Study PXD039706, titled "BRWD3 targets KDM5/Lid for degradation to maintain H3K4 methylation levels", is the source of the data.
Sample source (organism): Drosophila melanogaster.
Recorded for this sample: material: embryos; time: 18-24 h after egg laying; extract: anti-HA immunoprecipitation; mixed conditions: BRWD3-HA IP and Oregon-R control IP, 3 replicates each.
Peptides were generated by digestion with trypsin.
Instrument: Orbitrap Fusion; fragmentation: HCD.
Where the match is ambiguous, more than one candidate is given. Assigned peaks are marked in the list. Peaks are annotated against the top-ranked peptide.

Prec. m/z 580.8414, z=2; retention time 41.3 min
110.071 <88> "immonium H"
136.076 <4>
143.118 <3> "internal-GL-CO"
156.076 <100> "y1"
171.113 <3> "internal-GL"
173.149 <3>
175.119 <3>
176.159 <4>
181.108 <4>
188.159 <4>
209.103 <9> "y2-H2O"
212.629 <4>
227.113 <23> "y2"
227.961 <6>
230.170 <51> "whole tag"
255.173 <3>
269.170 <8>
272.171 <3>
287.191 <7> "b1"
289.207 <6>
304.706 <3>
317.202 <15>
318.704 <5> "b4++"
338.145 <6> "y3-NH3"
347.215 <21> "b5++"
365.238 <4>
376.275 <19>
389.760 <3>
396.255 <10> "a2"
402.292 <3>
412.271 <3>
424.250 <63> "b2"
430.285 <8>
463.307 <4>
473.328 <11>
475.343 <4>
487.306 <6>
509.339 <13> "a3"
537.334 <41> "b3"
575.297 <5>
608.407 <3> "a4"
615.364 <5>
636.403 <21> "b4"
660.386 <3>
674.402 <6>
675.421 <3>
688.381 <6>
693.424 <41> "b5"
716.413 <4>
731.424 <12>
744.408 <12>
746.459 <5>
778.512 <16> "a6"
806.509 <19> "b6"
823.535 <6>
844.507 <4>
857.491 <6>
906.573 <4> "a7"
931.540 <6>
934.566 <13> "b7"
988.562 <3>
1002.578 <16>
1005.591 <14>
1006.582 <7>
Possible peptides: {"[TMT6plex]-GHIVGLQAH": "confident, 99%"}
Calculated monoisotopic mass: 1159.6665 Da
Error: +1.5 ppm
Matched intensity: 68%
Cleavages seen: 8 of 8
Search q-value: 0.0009
Measured neutral mass: 1159.668 Da
Specificity: one end was not made by the enzyme
Residues the ladder does not order: none